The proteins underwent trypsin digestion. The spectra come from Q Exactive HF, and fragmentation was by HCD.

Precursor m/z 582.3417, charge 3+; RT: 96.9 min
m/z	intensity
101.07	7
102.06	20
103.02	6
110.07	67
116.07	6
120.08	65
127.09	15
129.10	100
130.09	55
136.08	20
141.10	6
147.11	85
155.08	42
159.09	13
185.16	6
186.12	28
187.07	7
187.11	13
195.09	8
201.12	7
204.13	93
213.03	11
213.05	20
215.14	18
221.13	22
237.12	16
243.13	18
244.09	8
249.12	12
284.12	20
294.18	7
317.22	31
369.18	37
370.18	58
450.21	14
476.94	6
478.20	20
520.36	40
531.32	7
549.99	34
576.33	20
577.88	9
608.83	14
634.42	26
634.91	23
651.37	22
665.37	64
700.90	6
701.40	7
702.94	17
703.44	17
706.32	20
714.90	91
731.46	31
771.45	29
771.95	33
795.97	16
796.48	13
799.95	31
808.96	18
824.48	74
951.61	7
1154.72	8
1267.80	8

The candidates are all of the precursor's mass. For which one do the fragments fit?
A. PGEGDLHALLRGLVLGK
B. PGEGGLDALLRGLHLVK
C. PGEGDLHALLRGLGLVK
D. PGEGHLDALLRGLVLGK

Pick D, PGEGHLDALLRGLVLGK. The b and y ions that match come to 16 for A, 8 for B, 12 for C and 20 for D.

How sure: 0.99
Annotation:
129.10,y1-H2O
204.13,y2
714.90,b14++
147.11,y1
824.48,y16++
110.07,immonium H
665.37,b13++
130.09,y1-NH3
155.08,b2
520.36,y10++
549.99,y16+++
731.46,y14++
317.22,y3
799.95,b16++
771.45,b15++
186.12,y2-H2O
634.42,y12++
706.32,b7
284.12,b3
102.06,immonium E
576.33,prec-H2O+++
478.20,b5
703.44,y13++ iso1
702.94,y13++
795.97,y15++
127.09,a2
450.21,a5
608.83,b12++
187.11,y2-NH3
1267.80,y12
244.09,int. GEG
195.09,int. GH
1154.72,y11
187.07,int. GE